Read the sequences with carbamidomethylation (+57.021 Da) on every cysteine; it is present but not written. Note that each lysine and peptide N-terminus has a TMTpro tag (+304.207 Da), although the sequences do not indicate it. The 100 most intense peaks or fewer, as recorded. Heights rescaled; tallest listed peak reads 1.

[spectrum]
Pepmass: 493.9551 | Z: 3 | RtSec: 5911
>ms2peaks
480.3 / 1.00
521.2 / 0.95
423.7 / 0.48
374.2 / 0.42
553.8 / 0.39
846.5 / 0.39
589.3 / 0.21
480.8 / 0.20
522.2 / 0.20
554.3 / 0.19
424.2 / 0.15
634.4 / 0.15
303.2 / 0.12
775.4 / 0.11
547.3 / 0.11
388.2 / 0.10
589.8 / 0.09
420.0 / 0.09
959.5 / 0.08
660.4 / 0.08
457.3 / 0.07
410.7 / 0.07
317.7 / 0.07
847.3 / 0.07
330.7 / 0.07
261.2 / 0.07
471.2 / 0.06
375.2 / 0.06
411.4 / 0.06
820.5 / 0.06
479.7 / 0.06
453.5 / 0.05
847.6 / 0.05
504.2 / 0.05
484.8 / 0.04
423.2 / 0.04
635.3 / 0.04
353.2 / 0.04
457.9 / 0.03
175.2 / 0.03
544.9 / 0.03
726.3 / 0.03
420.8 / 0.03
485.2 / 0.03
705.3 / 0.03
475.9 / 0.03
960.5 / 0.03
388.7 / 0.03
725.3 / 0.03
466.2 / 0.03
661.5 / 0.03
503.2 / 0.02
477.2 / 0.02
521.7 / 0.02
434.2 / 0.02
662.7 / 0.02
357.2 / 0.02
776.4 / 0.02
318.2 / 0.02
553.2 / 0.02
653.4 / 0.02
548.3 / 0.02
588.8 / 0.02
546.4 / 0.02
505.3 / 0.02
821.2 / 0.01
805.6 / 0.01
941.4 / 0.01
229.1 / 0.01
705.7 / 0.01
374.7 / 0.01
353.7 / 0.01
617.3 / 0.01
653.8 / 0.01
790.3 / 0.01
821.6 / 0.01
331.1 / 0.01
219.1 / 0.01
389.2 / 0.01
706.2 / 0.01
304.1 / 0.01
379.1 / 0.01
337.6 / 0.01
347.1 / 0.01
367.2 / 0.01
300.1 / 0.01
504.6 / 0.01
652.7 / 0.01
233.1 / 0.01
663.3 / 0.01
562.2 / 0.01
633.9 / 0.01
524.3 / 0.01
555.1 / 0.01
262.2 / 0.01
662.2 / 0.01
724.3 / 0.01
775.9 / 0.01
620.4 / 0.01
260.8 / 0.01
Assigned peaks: 175.2 y1, 261.2 y4++, 303.2 y2, 317.7 y5++, 353.2 y6++, 374.2 y3, 388.2 b4++, 410.7 y7++, 423.7 b5++, 434.2 b1, 480.3 b6++, 504.2 y4-NH3, 521.2 y4, 547.3 b2, 548.3 b2 13C, 553.8 b7++, 589.3 b8++, 634.4 y5, 635.3 y5 13C, 660.4 b3, 661.5 b3 13C, 705.3 y6, 775.4 b4, 820.5 y7, 846.5 b5, 847.3 b5 13C, 959.5 b6, 960.5 b6 13C
Call: ELLDALFAQR (prob. 99%)
Modified residues: only the fixed ones
Elemental formula: C61[13C]7H111N15[15N]2O19
Precursor mass error: +1.1 ppm
Bond coverage: 9 of 9
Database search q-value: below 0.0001
From protein: Cystathionine beta-synthase (KY5_3275c, A0A291Q9Y4)
Residues: 390-399
Taxon: Streptomyces formicae

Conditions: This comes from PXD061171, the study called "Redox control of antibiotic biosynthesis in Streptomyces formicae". The sample was prepared from Streptomyces formicae. Sample conditions: material: whole-cell biomass; medium: SFM agar; time: 5 days growth. Proteolytic enzyme: trypsin. These are CID spectra acquired on Orbitrap Eclipse. The fragment scans are low resolution (about ±0.5 m/z).